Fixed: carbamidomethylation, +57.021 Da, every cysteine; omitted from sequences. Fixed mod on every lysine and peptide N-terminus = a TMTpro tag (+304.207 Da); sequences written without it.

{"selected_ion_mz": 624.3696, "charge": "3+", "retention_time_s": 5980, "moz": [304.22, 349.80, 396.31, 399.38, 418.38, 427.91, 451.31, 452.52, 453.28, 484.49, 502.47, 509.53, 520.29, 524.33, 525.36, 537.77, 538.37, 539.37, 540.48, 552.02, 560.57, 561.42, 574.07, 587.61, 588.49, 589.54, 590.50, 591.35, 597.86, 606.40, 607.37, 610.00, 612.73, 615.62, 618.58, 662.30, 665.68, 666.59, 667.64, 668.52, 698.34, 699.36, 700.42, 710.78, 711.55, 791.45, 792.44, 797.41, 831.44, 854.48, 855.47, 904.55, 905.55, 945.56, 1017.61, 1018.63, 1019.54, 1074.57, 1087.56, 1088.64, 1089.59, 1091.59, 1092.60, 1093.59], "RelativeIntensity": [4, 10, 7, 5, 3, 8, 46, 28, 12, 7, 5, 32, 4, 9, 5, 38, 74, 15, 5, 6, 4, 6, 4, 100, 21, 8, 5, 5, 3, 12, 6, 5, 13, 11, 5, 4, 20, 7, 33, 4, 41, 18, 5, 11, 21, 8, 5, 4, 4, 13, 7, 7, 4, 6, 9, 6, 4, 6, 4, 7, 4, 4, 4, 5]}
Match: SQTGILLGVCSK, 0.99
PTMs: only the fixed ones; Monoisotopic mass: 1870.0843 Da; Mass error: +1.4 ppm; Observed mass: 1870.087 Da; Order taken from the database: S1-I5
Peak labels: 349.80 is y3(2+) | 427.91 is y5(2+) | 451.31 is y1 | 484.49 is y6(2+) | 509.53 is b7(2+) | 537.77 is b8(2+) | 538.37 is y2 | 539.37 is y2 isotope | 587.61 is b9(2+) | 667.64 is b10(2+) | 698.34 is y3 | 699.36 is y3 isotope | 710.78 is b11(2+) | 791.45 is b5 | 792.44 is b5 isotope | 797.41 is y4 | 854.48 is y5 | 855.47 is y5 isotope | 904.55 is b6 | 905.55 is b6 isotope | 1017.61 is b7 | 1018.63 is b7 isotope | 1074.57 is b8

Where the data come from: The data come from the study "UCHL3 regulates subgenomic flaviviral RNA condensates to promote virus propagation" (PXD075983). Species of origin: Homo sapiens. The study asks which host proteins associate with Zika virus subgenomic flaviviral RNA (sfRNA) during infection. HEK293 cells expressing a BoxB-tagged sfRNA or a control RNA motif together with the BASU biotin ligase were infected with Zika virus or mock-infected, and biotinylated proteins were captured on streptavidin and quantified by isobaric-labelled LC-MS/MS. Biotin-labelled proteins captured on streptavidin magnetic beads, eluted by boiling, digested, TMT labelled, peptides fractionated; LC-MS/MS on Q Exactive Orbitrap. Sample details: strain: HEK293; material: streptavidin pulldown of cell lysate; extract: biotinylated proteins (BASU proximity labelling, streptavidin enrichment); mixed conditions: ZIKV sfRNA-BoxB or control RNA motif, Zika virus or mock infection. Digest: trypsin. The mass spectrometer used was Q Exactive HF, with CID as the fragmentation method. Low-resolution MS/MS; allow 0.5 m/z on fragment masses.